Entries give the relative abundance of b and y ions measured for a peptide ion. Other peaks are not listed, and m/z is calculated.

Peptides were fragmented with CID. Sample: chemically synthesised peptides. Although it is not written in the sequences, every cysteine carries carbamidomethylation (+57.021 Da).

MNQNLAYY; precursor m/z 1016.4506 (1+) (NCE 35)
374.149=0.02 = b3
488.192=0.04 = b4
601.276=0.25 = b5
643.309=0.02 = y5
672.313=0.48 = b6
771.367=0.05 = y6
835.377=1.00 = b7

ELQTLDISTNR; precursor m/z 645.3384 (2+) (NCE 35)
243.134=0.02 = b2
289.162=0.05 = y2
353.180=0.09 = y6²⁺
371.193=0.05 = b3
390.210=0.16 = y3
460.246=0.02 = y8²⁺
472.240=0.03 = b4
477.242=0.68 = y4
524.275=0.19 = y9²⁺
580.817=0.01 = y10²⁺
585.324=0.21 = b5
590.326=0.23 = y5
700.351=0.07 = b6
705.353=1.00 = y6
813.435=0.17 = b7
818.437=0.20 = y7
900.467=0.07 = b8
919.484=0.33 = y8
1047.543=0.07 = y9
1115.558=0.01 = b10

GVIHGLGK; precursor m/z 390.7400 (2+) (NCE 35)
147.113=0.02 = y1
157.097=0.09 = b2
204.134=0.06 = y2
256.153=0.09 = y5²⁺
270.181=0.04 = b3
312.695=1.00 = y6²⁺
317.218=0.03 = y3
362.229=0.07 = y7²⁺
374.240=0.41 = y4
407.240=0.11 = b4
464.262=0.02 = b5
511.299=0.63 = y5
577.346=0.11 = b6
624.383=0.59 = y6
634.367=0.11 = b7